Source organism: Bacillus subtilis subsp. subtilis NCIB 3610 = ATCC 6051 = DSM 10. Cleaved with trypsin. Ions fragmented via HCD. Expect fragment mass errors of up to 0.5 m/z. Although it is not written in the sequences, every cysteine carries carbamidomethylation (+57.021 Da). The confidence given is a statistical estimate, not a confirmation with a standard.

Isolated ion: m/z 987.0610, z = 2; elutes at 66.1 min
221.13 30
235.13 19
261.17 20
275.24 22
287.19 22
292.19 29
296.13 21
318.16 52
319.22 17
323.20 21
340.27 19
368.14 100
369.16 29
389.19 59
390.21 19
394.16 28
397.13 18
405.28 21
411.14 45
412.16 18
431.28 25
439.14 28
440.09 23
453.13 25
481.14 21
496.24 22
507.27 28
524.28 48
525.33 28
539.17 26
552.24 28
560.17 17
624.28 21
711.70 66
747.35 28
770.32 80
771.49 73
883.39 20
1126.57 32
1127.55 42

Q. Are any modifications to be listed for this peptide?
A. None.

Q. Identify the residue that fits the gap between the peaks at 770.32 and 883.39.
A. Measured gap 113.07 versus residue mass 113.08: a match to leucine or isoleucine (L/I).

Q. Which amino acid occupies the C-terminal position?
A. K = lysine.

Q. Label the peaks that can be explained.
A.
221.13,b2
275.24,y2
340.27,a3
368.14,b3
369.16,b3 13C
431.28,y4
453.13,a4
481.14,b4
524.28,a5
552.24,b5
560.17,y5
711.70,y13^2+
770.32,y7
883.39,y8
1126.57,y10

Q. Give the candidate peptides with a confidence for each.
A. YGFLAPVVNELPIEGVKK
Match probability: 0.99
Competing matches: none